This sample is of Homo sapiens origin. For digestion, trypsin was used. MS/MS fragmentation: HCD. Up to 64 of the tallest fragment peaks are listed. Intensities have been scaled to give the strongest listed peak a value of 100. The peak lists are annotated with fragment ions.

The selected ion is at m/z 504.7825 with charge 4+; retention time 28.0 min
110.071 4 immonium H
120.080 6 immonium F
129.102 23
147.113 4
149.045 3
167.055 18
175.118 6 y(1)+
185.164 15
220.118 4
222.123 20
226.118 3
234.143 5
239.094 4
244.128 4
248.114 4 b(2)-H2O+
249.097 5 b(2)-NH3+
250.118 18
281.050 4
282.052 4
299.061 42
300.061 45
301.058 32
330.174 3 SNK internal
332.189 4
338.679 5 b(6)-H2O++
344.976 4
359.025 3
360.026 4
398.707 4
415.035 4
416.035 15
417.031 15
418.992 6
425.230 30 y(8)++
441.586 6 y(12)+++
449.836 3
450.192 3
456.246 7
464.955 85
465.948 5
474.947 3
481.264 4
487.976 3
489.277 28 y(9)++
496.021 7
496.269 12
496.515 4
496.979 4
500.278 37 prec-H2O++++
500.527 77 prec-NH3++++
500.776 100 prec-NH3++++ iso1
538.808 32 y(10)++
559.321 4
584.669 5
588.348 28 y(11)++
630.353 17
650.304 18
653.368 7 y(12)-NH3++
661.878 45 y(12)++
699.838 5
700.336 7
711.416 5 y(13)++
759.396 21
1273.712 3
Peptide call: QHSNKVFVVKGLSSSSRR
ID confidence: strong
Other contenders: -
PTMs: none; Elemental formula: C86H146N30O26; Calculated mass: 2015.1025 Da; Precursor mass error: -0.8 ppm; Backbone bonds with an ion: 7 of 17; Protein: Bridging integrator 2 (BIN2, Q9UBW5); Residues: 241-258; Organism: Homo sapiens; Order taken from the database: Q1-K5, G11-R17